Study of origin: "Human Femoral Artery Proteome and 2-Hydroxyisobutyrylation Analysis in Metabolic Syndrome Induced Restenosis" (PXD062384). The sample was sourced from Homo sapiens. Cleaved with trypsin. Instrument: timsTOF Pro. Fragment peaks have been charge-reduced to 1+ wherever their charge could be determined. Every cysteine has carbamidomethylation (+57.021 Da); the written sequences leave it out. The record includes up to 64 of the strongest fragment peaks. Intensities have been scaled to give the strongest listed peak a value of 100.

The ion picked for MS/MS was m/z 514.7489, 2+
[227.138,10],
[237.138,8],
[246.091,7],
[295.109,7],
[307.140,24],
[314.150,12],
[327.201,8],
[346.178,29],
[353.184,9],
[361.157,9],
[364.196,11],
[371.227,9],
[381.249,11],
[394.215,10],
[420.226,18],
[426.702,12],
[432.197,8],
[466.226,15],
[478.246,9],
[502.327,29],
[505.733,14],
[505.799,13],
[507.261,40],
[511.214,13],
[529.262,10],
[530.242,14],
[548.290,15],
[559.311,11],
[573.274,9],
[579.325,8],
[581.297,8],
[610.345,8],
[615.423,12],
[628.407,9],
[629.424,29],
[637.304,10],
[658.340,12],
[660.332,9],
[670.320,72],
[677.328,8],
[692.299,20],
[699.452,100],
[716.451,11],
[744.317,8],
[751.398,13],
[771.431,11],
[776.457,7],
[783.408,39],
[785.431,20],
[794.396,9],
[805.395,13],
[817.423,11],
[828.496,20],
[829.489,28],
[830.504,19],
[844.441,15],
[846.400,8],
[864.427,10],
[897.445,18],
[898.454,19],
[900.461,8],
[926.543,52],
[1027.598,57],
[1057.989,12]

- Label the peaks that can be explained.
  y2 307.140, y3 420.226, y4 507.261, y5 670.320, y6 783.408, y7 897.445, b2 246.091, y7 isotope 898.454

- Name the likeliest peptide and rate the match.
  - MNLYSLCK 99%

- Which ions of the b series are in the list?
  b2.

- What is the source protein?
  Serine/threonine-protein kinase Nek7 (NEK7, Q8TDX7), residues 241 to 248.